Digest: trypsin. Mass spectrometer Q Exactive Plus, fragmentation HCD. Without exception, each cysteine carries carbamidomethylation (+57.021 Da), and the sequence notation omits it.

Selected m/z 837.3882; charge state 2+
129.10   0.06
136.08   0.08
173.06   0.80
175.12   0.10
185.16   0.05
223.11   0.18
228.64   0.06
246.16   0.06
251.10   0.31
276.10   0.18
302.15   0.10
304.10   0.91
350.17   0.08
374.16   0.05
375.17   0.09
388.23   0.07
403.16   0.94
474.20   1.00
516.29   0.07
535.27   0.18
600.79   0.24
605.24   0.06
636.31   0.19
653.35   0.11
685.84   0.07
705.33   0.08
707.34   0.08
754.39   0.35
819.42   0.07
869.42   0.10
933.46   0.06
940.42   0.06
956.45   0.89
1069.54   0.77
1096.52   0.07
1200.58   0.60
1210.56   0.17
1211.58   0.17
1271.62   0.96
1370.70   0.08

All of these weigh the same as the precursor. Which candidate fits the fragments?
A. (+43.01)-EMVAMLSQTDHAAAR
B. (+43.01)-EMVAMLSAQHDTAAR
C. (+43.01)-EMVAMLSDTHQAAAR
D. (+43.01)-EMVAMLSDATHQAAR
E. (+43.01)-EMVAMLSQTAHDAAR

Answer: C

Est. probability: 90%
Labelled peaks: 175.12 [y1]; 246.16 [y2]; 388.23 [y4]; 516.29 [y5]; 653.35 [y6]; 754.39 [y7]; 869.42 [y8]; 956.45 [y9]; 1069.54 [y10]; 535.27 [y10^2]; 1200.58 [y11]; 600.79 [y11^2]; 1271.62 [y12]; 636.31 [y12^2]; 685.84 [y13^2]; 173.06 [b1]; 304.10 [b2]; 403.16 [b3]; 474.20 [b4]; 605.24 [b5]; 276.10 [a2]; 375.17 [a3]; 302.15 [internal MVA]